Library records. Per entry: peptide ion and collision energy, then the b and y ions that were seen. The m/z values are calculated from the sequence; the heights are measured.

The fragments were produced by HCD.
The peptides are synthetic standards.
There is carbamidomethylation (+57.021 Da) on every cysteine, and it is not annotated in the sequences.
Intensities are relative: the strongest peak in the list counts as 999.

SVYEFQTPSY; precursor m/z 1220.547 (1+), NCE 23
[
1. [269.113, 3] "y2"
2. [350.171, 14] "b3"
3. [366.166, 111] "y3"
4. [467.214, 157] "y4"
5. [479.214, 88] "b4"
6. [595.272, 89] "y5"
7. [626.282, 102] "b5"
8. [742.341, 66] "y6"
9. [754.341, 156] "b6"
10. [855.388, 999] "b7"
11. [871.383, 29] "y7"
12. [952.441, 23] "b8"
13. [1034.447, 42] "y8"
14. [1039.473, 37] "b9"
]

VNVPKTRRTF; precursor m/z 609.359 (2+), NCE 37
[
1. [166.086, 291] "y1"
2. [214.119, 999] "b2"
3. [267.134, 323] "y2"
4. [453.269, 206] "y7^2"
5. [502.804, 141] "y8^2"
6. [905.532, 140] "y7"
]

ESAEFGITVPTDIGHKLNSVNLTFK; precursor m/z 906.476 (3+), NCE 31
[
1. [147.113, 32] "y1"
2. [217.082, 32] "b2"
3. [288.119, 117] "b3"
4. [294.181, 61] "y2"
5. [395.229, 79] "y3"
6. [417.162, 132] "b4"
7. [508.313, 38] "y4"
8. [564.230, 31] "b5"
9. [582.343, 8] "y10^2"
10. [621.251, 36] "b6"
11. [622.356, 37] "y5"
12. [650.872, 21] "y11^2"
13. [679.383, 38] "y12^2"
14. [734.336, 28] "b7"
15. [735.925, 81] "y13^2"
16. [793.438, 26] "y14^2"
17. [808.456, 30] "y7"
18. [843.962, 25] "y15^2"
19. [892.489, 999] "y16^2"
20. [922.499, 47] "y8"
21. [942.023, 191] "y17^2"
22. [992.547, 466] "y18^2"
23. [1035.583, 60] "y9"
24. [1049.089, 91] "y19^2"
25. [1077.599, 375] "y20^2"
26. [1151.134, 160] "y21^2"
27. [1163.678, 51] "y10"
28. [1215.655, 32] "y22^2"
29. [1251.174, 12] "y23^2"
30. [1300.737, 30] "y11"
31. [1357.759, 76] "y12"
32. [1470.843, 31] "y13"
33. [1783.970, 99] "y16"
]

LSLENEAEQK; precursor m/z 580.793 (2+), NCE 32
[
1. [147.113, 613] "y1"
2. [201.123, 968] "b2"
3. [275.171, 284] "y2"
4. [404.214, 244] "y3"
5. [475.251, 334] "y4"
6. [480.735, 143] "y8^2"
7. [604.294, 250] "y5"
8. [718.337, 944] "y6"
9. [847.379, 999] "y7"
10. [960.463, 769] "y8"
11. [1047.495, 831] "y9"
]

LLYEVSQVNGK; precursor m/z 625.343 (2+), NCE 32
[
1. [147.113, 307] "y1"
2. [204.134, 153] "y2"
3. [227.175, 999] "b2"
4. [318.177, 512] "y3"
5. [390.239, 149] "b3"
6. [417.246, 409] "y4"
7. [519.281, 44] "b4"
8. [545.304, 56] "y5"
9. [632.336, 679] "y6"
10. [731.405, 699] "y7"
11. [860.447, 347] "y8"
12. [1023.511, 341] "y9"
]

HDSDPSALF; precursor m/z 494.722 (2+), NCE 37
[
1. [166.086, 999] "y1"
2. [253.093, 180] "b2"
3. [279.170, 122] "y2"
4. [340.125, 32] "b3"
5. [455.152, 462] "b4"
6. [639.237, 120] "b6"
7. [710.274, 288] "b7"
]

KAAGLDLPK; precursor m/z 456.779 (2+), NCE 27
[
1. [147.113, 313] "y1"
2. [200.139, 160] "b2"
3. [244.166, 839] "y2"
4. [357.250, 417] "y3"
5. [472.277, 105] "y4"
6. [556.309, 376] "b6"
7. [642.382, 169] "y6"
8. [669.393, 395] "b7"
9. [713.419, 732] "y7"
10. [784.456, 999] "y8"
]

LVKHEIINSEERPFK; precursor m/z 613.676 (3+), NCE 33
[
1. [147.113, 723] "y1"
2. [213.160, 165] "b2"
3. [341.255, 54] "b3"
4. [360.724, 138] "b6^2"
5. [391.234, 94] "y3"
6. [417.266, 75] "b7^2"
7. [446.730, 144] "y7^2"
8. [503.751, 185] "y8^2"
9. [547.335, 76] "y4"
10. [560.293, 57] "y9^2"
11. [582.325, 174] "b10^2"
12. [607.356, 324] "b5"
13. [676.378, 352] "y5"
14. [681.357, 221] "y11^2"
15. [720.440, 406] "b6"
16. [749.886, 999] "y12^2"
17. [805.420, 326] "y6"
18. [813.934, 539] "y13^2"
19. [833.524, 80] "b7"
20. [846.957, 59] "b14^2"
21. [892.452, 541] "y7"
22. [1006.495, 702] "y8"
23. [1119.579, 214] "y9"
24. [1232.663, 141] "y10"
25. [1361.706, 101] "y11"
]

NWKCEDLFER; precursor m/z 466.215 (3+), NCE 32
[
1. [175.119, 302] "y1"
2. [226.119, 73] "y3^2"
3. [282.661, 20] "y4^2"
4. [301.130, 50] "b2"
5. [304.162, 337] "y2"
6. [417.166, 14] "b6^2"
7. [429.224, 10] "b3"
8. [451.230, 999] "y3"
9. [484.711, 20] "y7^2"
10. [548.758, 297] "y8^2"
11. [564.314, 381] "y4"
12. [589.255, 28] "b4"
13. [641.798, 27] "y9^2"
14. [679.341, 171] "y5"
15. [718.298, 10] "b5"
16. [808.384, 105] "y6"
17. [833.325, 68] "b6"
18. [946.409, 6] "b7"
19. [968.414, 252] "y7"
20. [1096.509, 19] "y8"
]

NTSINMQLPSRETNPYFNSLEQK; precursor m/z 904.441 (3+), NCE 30
[
1. [147.113, 23] "y1"
2. [216.098, 171] "b2"
3. [275.171, 33] "y2"
4. [303.130, 23] "b3"
5. [530.257, 23] "b5"
6. [563.282, 34] "y9^2"
7. [604.330, 42] "y5"
8. [661.297, 29] "b6"
9. [718.373, 49] "y6"
10. [865.441, 55] "y7"
11. [902.440, 22] "b8"
12. [905.442, 999] "y15^2"
13. [961.984, 55] "y16^2"
14. [1026.013, 41] "y17^2"
15. [1028.505, 54] "y8"
16. [1091.533, 40] "y18^2"
17. [1125.557, 93] "y9"
18. [1148.555, 119] "y19^2"
19. [1205.097, 62] "y20^2"
20. [1248.613, 88] "y21^2"
]

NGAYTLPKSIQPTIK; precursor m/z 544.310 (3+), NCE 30
[
1. [147.113, 207] "y1"
2. [172.072, 308] "b2"
3. [243.109, 260] "b3"
4. [260.197, 85] "y2"
5. [457.787, 84] "y8^2"
6. [458.297, 382] "y4"
7. [506.314, 999] "y9^2"
8. [523.287, 17] "b10^2"
9. [562.856, 408] "y10^2"
10. [586.356, 45] "y5"
11. [613.379, 540] "y11^2"
12. [694.911, 800] "y12^2"
13. [699.440, 74] "y6"
14. [730.430, 208] "y13^2"
15. [758.940, 393] "y14^2"
16. [786.472, 346] "y7"
17. [914.567, 80] "y8"
18. [1011.620, 452] "y9"
19. [1124.704, 18] "y10"
]

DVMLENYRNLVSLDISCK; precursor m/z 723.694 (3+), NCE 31
[
1. [147.113, 999] "y1"
2. [215.103, 661] "b2"
3. [307.143, 338] "y2"
4. [346.143, 357] "b3"
5. [394.175, 586] "y3"
6. [507.260, 406] "y4"
7. [622.286, 371] "y5"
8. [652.853, 125] "y11^2"
9. [734.385, 289] "y12^2"
10. [735.371, 257] "y6"
11. [791.406, 381] "y13^2"
12. [822.403, 818] "y7"
13. [855.928, 633] "y14^2"
14. [912.470, 699] "y15^2"
15. [921.471, 367] "y8"
16. [977.990, 891] "y16^2"
17. [1021.477, 113] "b8"
18. [1034.555, 119] "y9"
19. [1248.604, 168] "b10"
]

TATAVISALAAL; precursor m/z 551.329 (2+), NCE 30
[
1. [132.102, 999] "y1"
2. [173.092, 325] "b2"
3. [203.139, 906] "y2"
4. [274.176, 109] "y3"
5. [345.177, 148] "b4"
6. [444.245, 239] "b5"
7. [557.329, 134] "b6"
8. [715.398, 379] "b8"
9. [828.483, 236] "b9"
]